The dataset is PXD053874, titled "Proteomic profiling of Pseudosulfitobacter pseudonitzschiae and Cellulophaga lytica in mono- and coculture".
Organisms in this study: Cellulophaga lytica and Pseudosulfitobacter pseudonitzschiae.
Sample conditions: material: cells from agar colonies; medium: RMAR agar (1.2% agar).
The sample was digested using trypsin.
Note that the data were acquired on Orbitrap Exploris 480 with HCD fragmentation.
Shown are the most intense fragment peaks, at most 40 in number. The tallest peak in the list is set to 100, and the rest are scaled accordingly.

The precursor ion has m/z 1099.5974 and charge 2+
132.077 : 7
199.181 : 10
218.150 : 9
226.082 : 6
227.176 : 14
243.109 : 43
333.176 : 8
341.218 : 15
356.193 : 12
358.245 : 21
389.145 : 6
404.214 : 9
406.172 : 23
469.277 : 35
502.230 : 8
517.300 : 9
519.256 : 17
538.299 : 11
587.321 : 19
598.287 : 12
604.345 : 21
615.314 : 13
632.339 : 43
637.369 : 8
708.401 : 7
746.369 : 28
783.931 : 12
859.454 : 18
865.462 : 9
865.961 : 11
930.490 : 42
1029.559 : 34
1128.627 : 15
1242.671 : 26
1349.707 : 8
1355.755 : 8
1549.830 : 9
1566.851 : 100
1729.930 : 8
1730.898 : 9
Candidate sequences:
1) LLNQYPNLNVVAINDLADAK (secure)
Modifications: none
Theoretical neutral mass: 2197.1743 Da
Protein: Glyceraldehyde-3-phosphate dehydrogenase, type I (Celly_0589, F0RAN1)
Organism: Cellulophaga lytica
Neutral mass: 2197.180 Da
Residues the ladder does not order: P6-N7, N14-D15, A19-K20
Interpreted peaks:
- 243.11: int(NQ)
- 632.34: b5+
- 930.49: y9+
- 469.28: b4+
- 1029.56: y10+
- 746.37: y7+
- 1242.67: y12+
- 406.17: int(NQY)
- 604.35: a5+
- 859.45: y8+
- 519.26: int(LNQY)
- 341.22: b3+
- 1128.63: y11+
- 227.18: b2+
- 615.31: b5-NH3+
- 356.19: int(LNQ)
- 783.93: y15++
- 538.30: int(PNLNV)
- 865.96: y16++ 13C
- 199.18: a2+
- 517.30: y5+
- 404.21: y4+
- 1549.83: b14-NH3+
- 865.46: y16++
- 218.15: y2+
- 1355.76: y13+
- 333.18: y3+
- 637.37: int(PNLNVV)